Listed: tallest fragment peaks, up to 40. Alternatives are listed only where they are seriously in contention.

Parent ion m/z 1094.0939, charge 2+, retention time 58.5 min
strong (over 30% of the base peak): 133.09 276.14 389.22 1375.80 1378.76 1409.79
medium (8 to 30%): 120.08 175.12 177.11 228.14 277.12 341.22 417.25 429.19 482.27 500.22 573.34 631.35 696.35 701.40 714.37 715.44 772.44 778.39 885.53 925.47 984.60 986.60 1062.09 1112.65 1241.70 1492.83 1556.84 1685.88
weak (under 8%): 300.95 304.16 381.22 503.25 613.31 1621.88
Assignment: FQLLEM(+15.99)PAEQVIAQGVIER
Estimated confidence: 99%
PTMs: oxidation on M6
Calculated monoisotopic mass: 2186.1405 Da
Cleavages seen: 15 of 18
Residues whose order the peaks leave open: F1-Q2, P7-A8, G15-V16
Matched peaks:
1409.79  y_13
276.14  b_2
389.22  b_3
772.44  y_7
885.53  y_8
573.34  y_5
120.08  immonium F
1062.09  p-CH4SO^2+
1556.84  y_14
228.14  int. QV
1112.65  y_10
701.40  y_6
417.25  y_3
341.22  int. QVI
778.39  b_6
984.60  y_9
1241.70  y_11
1685.88  y_15
175.12  y_1
631.35  b_5
1492.83  y_14-CH4SO
1621.88  y_15-CH4SO
304.16  y_2

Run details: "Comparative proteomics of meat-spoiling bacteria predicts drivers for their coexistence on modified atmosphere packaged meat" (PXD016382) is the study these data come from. Conditions of this sample: material: bacterial cells; medium: meat simulation medium; time: exponential growth phase. The protein sample was treated with trypsin for digestion. Instrument used: Q Exactive HF-X. Fragmentation used: HCD.